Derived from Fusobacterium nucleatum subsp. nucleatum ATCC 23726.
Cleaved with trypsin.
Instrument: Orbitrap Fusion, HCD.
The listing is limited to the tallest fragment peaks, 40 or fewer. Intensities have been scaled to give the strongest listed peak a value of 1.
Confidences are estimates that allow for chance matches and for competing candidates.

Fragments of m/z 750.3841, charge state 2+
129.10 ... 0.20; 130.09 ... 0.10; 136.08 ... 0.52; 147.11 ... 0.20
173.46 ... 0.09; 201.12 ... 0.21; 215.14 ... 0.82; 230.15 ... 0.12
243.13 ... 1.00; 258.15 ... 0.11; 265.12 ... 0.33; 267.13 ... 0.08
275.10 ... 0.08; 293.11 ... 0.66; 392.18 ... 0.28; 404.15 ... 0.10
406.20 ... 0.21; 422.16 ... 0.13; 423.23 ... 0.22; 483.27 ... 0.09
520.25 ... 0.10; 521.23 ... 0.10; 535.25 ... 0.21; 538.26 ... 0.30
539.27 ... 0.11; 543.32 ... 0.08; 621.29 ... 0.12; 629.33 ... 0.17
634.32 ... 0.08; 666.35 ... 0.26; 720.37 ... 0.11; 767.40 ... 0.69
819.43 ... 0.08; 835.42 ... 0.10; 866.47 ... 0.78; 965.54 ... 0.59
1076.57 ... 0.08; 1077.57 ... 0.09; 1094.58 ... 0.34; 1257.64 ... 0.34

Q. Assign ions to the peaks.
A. 147.11: y1 +K | 423.23: y3 +FE | 538.26: y4 +D | 666.35: y5 +K | 767.40: y6 +T | 866.47: y7 +V | 965.54: y8 +V | 483.27: y8++ | 1094.58: y9 +E | 1257.64: y10 +Y | 629.33: y10++ | 243.13: b2 +LE | 406.20: b3 +Y | 535.25: b4 +E | 634.32: b5 +V | 1077.57: b9 | 129.10: y1-H2O | 130.09: y1-NH3 | 258.15: y2-H2O | 520.25: y4-H2O | 521.23: y4-NH3 | 1076.57: y9-H2O | 215.14: a2 | 201.12: int VT | 230.15: int TK | 265.12: int EY-CO | 275.10: int EY-H2O | 293.11: int EY | 392.18: int YEV | 404.15: int EYE-H2O | 422.16: int EYE | 136.08: Y immonium

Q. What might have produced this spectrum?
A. LEYEVVTKDFEK
Conf.: 99%

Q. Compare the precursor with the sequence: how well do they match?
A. A theoretical m/z of 750.3850 puts the error at -1.3 ppm.

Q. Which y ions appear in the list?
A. y1, y3, y4, y5, y6, y7, y8, y9 and y10.